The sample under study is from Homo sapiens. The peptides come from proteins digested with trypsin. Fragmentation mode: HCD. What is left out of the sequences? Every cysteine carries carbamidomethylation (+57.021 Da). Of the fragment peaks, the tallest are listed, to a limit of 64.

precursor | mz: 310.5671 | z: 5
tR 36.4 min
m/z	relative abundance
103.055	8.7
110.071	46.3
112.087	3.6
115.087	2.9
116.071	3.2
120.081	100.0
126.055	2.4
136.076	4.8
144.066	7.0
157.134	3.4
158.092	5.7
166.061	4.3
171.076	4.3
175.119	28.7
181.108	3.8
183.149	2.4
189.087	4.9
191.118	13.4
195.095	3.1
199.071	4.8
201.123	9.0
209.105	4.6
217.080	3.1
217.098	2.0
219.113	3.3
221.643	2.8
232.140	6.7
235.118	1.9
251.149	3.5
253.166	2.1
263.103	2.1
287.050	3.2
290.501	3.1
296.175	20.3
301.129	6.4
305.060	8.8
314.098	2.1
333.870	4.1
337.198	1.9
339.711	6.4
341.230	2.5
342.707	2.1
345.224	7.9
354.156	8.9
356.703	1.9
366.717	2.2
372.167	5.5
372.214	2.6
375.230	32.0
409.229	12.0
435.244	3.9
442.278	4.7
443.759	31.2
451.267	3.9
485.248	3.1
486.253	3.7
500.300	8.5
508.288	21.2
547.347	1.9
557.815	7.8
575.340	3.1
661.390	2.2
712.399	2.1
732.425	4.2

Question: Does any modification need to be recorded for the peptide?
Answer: No reportable modification.

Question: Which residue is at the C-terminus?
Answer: Arginine, i.e. R.

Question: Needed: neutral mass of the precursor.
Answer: Evaluating 5 × (m/z − 1.00728) gives 1547.799 Da.

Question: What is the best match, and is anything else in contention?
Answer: AFDTDIHALRPHR (firm, 99%)

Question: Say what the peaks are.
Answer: {"110.071": "immonium H", "112.087": "immonium R-NH3", "120.081": "immonium F", "158.092": "y1-NH3", "175.119": "y1", "181.108": "HA-CO internal", "189.087": "DT-CO internal", "191.118": "a2", "199.071": "DT-H2O internal", "209.105": "HA internal", "217.080": "DT internal", "219.113": "b2", "235.118": "PH internal", "251.149": "IH internal", "263.103": "FD internal", "296.175": "y7 3+", "333.870": "y8 3+", "339.711": "y5 2+", "341.230": "ALR internal", "366.717": "y6-NH3 2+", "372.214": "y9 3+", "375.230": "y6 2+", "409.229": "y3", "435.244": "y7-NH3 2+", "443.759": "y7 2+", "500.300": "y8 2+", "557.815": "y9 2+", "661.390": "y5-NH3", "732.425": "y6-NH3"}

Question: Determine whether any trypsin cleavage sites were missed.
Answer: No, none.

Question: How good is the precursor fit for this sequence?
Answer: Calculated m/z 310.5664 implies an error of +2.2 ppm.

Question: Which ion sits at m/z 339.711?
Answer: The ion y5 2+ gives the peak at m/z 339.711; it corresponds to the last 5 residues (LRPHR), charge 2+.

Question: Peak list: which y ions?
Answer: y1, y3, y5, y6, y7, y8 and y9.